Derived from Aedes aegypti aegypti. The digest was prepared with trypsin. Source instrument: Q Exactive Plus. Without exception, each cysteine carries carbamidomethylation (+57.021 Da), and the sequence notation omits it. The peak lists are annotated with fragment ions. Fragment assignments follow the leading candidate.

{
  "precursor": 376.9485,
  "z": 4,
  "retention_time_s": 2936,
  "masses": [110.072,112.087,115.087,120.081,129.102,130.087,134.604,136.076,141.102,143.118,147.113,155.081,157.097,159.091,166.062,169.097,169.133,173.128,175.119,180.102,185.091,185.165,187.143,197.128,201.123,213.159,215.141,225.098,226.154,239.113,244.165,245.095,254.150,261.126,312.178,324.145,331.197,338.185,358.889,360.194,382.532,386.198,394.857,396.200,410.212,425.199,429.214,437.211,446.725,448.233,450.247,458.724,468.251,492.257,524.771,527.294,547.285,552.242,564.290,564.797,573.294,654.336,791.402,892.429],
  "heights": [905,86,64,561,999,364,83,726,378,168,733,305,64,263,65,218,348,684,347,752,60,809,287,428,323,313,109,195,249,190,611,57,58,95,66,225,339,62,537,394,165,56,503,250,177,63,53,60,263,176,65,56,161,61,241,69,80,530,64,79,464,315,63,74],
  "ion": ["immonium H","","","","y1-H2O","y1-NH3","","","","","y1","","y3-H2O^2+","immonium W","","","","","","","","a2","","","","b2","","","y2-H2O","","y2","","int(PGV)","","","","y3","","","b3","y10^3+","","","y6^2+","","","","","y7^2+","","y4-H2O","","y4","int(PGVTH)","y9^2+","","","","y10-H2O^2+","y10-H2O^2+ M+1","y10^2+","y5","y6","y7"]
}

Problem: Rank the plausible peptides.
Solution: VIM[Oxidation]PGVTHWHSPK (firm)

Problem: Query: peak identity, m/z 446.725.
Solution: The ion observed at m/z 446.725 is y7^2+. It represents the last 7 residues (THWHSPK), charge 2+.